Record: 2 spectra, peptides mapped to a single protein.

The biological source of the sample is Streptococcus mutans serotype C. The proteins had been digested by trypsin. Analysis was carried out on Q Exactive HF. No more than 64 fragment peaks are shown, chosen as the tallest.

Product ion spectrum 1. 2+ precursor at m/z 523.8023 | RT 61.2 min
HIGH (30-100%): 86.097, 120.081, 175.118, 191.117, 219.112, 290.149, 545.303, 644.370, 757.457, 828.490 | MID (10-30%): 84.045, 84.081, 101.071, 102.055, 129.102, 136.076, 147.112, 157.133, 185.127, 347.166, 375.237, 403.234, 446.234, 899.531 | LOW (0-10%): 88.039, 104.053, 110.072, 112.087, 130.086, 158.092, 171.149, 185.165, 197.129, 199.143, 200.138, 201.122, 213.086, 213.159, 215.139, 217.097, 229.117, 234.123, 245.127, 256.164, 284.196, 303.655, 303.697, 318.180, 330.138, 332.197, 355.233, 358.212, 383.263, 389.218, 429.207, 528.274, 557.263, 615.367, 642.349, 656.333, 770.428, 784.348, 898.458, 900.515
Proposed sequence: FAALVVVGDR - 0.99
What each peak is: 86.097 = immonium L/I | 88.039 = immonium D | 112.087 = immonium R-NH3 | 120.081 = immonium F | 157.133 = internal AL-CO | 158.092 = y(1)-NH3 | 171.149 = internal VV-CO | 175.118 = y(1) | 185.127 = internal AL | 185.165 = internal LV-CO | 191.117 = a(2) | 199.143 = internal VV | 213.159 = internal LV | 219.112 = b(2) | 256.164 = internal AAL | 284.196 = internal ALV | 290.149 = b(3) | 330.138 = y(3)-NH3 | 347.166 = y(3) | 355.233 = internal AALV | 375.237 = a(4) | 383.263 = internal ALVV | 403.234 = b(4) | 429.207 = y(4)-NH3 | 446.234 = y(4) | 528.274 = y(5)-NH3 | 545.303 = y(5) | 644.370 = y(6) | 757.457 = b(8) | 828.490 = y(8) | 899.531 = y(9)

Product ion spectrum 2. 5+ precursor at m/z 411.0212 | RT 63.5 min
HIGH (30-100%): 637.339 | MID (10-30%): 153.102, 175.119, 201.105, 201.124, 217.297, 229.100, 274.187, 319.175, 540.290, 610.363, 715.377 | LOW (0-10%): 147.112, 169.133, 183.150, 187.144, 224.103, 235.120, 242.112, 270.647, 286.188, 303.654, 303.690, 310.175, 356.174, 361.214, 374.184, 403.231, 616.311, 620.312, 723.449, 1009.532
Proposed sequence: KNMIEVPMVGTTIPHEVR - 0.99
What each peak is: 175.119 = y(1) | 201.105 = internal PM-CO | 229.100 = internal PM | 235.120 = internal PH | 270.647 = y(4)++ | 274.187 = y(2) | 319.175 = y(5)++ | 356.174 = b(3)-H2O | 374.184 = b(3) | 403.231 = y(3) | 540.290 = y(4) | 616.311 = b(5) | 620.312 = y(5)-NH3 | 637.339 = y(5) | 715.377 = b(6) | 1009.532 = y(9)

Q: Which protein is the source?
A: Small ribosomal subunit protein uS5 (rpsE, P59125).

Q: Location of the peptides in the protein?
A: FAALVVVGDR (32-41), KNMIEVPMVGTTIPHEVR (68-85).

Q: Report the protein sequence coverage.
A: 17% (28 of 164 residues).